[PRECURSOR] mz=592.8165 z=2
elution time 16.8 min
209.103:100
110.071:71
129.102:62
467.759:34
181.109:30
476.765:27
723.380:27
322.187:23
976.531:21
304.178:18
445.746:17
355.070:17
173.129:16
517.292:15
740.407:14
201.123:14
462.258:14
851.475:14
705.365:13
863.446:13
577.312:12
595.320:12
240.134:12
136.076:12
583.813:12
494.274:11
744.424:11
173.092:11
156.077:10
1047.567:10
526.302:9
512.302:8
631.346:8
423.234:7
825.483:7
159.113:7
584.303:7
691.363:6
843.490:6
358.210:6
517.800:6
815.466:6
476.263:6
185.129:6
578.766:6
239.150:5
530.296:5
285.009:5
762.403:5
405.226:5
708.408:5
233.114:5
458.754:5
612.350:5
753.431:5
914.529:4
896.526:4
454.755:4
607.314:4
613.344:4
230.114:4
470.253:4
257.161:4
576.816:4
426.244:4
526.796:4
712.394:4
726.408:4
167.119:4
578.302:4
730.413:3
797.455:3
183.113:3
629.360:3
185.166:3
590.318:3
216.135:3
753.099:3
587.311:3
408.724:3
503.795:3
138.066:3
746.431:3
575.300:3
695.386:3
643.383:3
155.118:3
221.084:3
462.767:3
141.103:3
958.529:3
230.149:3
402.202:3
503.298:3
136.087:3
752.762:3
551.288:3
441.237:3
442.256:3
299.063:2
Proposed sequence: HAITATQKTVD
Confidence: 0.99
Elemental formula: C50H85N15O18 | Calculated monoisotopic mass: 1183.6197 Da | Intensity explained: 63%
Assigned peaks: immonium H at 110.071, internal-TA at 173.092, internal-TV-CO at 173.129, a2 at 181.109, internal-TV-H2O at 183.113, internal-AI at 185.129, internal-TV at 201.123, b2 at 209.103, internal-TQ at 230.114, internal-KT at 230.149, y2 at 233.114, internal-QK at 257.161, b3-H2O at 304.178, b3 at 322.187, internal-TQK at 358.210, internal-TATQ at 402.202, b4-H2O at 405.226, b4 at 423.234, b8 2+ at 426.244, y4 at 462.258, b9-H2O 2+ at 467.759, b5-H2O at 476.263, b9 2+ at 476.765, b5 at 494.274, b10-H2O 2+ at 517.292, b10 2+ at 526.302, b6-H2O at 577.312, prec-H2O 2+ at 583.813, prec-NH3 2+ at 584.303, y5 at 590.318, b6 at 595.320, y6 at 691.363, a7 at 695.386, b7-H2O at 705.365, b7 at 723.380, y7 at 762.403, b8 at 851.475, y8 at 863.446, y9-H2O at 958.529, y9 at 976.531, y10 at 1047.567

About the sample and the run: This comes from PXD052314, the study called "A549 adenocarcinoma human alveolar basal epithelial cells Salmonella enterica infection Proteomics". The study covers Escherichia coli and Homo sapiens. Sample details: strain: A549; material: cells. Take into account that no protease digestion was applied to these peptides. Spectra from Orbitrap Exploris 480, fragmentation method HCD.